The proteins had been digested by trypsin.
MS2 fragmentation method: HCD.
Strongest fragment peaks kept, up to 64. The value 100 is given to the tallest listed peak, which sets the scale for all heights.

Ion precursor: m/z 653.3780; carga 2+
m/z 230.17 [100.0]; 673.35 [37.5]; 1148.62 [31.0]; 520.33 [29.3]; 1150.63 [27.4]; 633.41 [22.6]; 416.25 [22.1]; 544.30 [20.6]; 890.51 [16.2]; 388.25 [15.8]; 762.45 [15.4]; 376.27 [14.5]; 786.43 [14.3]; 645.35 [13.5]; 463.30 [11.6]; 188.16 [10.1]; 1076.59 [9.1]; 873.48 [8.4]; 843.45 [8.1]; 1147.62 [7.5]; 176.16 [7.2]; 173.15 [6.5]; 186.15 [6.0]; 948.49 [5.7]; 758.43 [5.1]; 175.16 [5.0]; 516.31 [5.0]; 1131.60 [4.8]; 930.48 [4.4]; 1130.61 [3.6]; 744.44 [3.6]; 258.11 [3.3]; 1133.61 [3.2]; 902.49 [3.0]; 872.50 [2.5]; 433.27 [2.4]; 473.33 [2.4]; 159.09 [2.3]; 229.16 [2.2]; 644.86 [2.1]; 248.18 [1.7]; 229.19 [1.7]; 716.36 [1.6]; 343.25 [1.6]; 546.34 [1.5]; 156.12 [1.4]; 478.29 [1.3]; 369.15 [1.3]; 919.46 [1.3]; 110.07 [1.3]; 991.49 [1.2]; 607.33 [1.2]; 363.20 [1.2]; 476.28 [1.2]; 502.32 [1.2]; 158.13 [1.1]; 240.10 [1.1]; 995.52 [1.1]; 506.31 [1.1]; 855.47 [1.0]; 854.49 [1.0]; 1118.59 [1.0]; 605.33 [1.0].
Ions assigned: y1 at 376.27, y2 at 463.30, y3 at 520.33, y4 at 633.41, y5 at 762.45, y6 at 890.51, b1 at 416.25, b2 at 544.30, b3 at 673.35, b4 at 786.43, b5 at 843.45, b6 at 930.48, y3-H2O at 502.32, y5-H2O at 744.44, y6-H2O at 872.50, y6-NH3 at 873.48, a1 at 388.25, a2 at 516.31, a3 at 645.35, a4 at 758.43, a6 at 902.49, precursor-NH3 2+ at 644.86, int QE-H2O at 240.10, int QE at 258.11, immonium W at 159.09, cleaved tag at 230.17
Rank 1: [TMT6plex]-WQELGSK[TMT6plex] [very strong, 99%]
Molecular formula: C54[13C]8H98N12[15N]2O16
Theoretical neutral mass: 1304.7494 Da
Precursor mass error: -6.1 ppm
Explained intensity: 70%
Order not fixed by the main ion series: none